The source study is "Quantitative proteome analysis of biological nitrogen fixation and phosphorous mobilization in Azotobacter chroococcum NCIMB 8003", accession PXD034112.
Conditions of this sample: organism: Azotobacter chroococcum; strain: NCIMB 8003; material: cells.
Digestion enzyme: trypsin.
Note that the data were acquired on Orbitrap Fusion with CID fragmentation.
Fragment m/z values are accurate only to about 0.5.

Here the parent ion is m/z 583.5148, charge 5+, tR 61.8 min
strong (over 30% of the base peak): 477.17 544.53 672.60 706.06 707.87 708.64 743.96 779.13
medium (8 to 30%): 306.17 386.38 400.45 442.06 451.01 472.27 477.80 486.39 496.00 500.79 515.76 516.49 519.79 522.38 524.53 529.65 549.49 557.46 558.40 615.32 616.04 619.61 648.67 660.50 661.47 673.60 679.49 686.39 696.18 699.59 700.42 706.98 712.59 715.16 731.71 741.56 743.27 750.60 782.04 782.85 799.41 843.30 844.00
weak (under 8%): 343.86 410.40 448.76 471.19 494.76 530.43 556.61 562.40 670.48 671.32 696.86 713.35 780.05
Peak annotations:
y16²⁺: 707.87
y24³⁺: 706.06
y12²⁺: 544.53
y18²⁺: 779.13
b7: 686.39
b14²⁺: 679.49
b18²⁺ or y19²⁺: 843.30
b15²⁺: 715.16
b8²⁺: 400.45
y5-H2O or y16³⁺: 472.27
b16²⁺: 750.60
b10²⁺: 486.39
b8: 799.41
b7²⁺: 343.86
Plausible peptides: {"AAKQASEITASGIEAAANAAGQAAAQAASGKK": "very high, 99%"}
Molecular formula: C120H205N39O45
Monoisotopic mass: 2912.4952 Da
Precursor mass error: +14.5 ppm
Bond coverage: 7 of 31
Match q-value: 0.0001
Precursor neutral mass: 2912.538 Da